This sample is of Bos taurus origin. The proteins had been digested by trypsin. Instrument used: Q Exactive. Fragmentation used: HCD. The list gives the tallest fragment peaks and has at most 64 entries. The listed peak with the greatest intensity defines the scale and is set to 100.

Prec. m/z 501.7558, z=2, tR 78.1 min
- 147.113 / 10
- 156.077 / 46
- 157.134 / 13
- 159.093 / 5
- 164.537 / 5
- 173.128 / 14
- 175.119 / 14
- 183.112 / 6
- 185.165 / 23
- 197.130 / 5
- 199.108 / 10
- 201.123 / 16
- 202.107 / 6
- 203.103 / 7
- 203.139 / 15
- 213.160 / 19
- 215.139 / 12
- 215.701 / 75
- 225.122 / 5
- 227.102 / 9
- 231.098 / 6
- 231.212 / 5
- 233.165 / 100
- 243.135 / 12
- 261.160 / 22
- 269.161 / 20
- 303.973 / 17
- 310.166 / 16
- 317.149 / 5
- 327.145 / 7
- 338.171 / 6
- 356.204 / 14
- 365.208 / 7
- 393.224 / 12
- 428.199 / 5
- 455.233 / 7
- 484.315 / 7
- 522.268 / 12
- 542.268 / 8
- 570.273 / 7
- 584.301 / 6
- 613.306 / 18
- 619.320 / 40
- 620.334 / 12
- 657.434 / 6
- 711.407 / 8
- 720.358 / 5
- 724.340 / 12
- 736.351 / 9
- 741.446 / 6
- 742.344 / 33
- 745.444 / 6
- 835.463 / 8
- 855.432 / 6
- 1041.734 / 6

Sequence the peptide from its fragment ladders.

The precursor ion at m/z 501.7558 carries charge 2+, so its neutral mass is 1001.497 Da.

From the C-terminus, the y series, with water plus one proton (19.018) as its origin:
y1 156.077: +137.059 = H
y2 269.161: +113.084 = L/I
y3 455.233: +186.072 = W
y4 542.268: +87.035 = S
y5 613.306: +71.038 = A
y6 742.344: +129.038 = E
y7 855.432: +113.088 = L/I
Delta (MH+ - last y): 147.07 = F

Peptide match FLEASWLH; calc. mass 1001.497 Da. Note that the steps do not separate L from I.

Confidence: 99%
Assigned peaks: [(156.077, "y1"), (159.093, "W immonium"), (233.165, "a2"), (261.160, "b2"), (269.161, "y2"), (455.233, "y3"), (542.268, "y4"), (613.306, "y5"), (724.340, "y6-H2O"), (742.344, "y6"), (855.432, "y7")]